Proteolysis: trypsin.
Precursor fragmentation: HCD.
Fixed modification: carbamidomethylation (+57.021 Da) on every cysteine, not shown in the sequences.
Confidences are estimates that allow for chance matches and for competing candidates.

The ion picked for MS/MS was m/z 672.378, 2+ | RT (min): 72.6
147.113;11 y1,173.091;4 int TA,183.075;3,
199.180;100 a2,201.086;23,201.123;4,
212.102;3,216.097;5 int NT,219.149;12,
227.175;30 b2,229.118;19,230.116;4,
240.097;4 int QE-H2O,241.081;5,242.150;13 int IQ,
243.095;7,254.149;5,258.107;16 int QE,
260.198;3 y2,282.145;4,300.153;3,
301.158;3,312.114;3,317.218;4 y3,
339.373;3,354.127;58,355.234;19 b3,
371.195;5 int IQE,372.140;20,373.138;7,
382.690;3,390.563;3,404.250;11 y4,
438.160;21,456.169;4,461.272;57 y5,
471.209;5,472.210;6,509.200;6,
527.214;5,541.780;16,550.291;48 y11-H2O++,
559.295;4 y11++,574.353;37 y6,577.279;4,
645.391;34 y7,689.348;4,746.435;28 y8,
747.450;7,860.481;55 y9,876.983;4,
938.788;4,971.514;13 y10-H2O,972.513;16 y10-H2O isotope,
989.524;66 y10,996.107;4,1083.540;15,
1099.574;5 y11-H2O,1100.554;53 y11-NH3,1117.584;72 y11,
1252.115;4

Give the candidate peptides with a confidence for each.
  IIQENTALGSGIK (confidence 0.99)

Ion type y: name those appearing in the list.
y1, y2, y3, y4, y5, y6, y7, y8, y9, y10 and y11.

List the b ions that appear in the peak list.
b2 and b3.

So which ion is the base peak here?
m/z: 199.180 | Ion: a2 | Description: the first 2 residues (II), charge 1+, minus CO

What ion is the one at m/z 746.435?
Ion: y8. m/z: 746.435. Corresponds to the last 8 residues (TALGSGIK), charge 1+.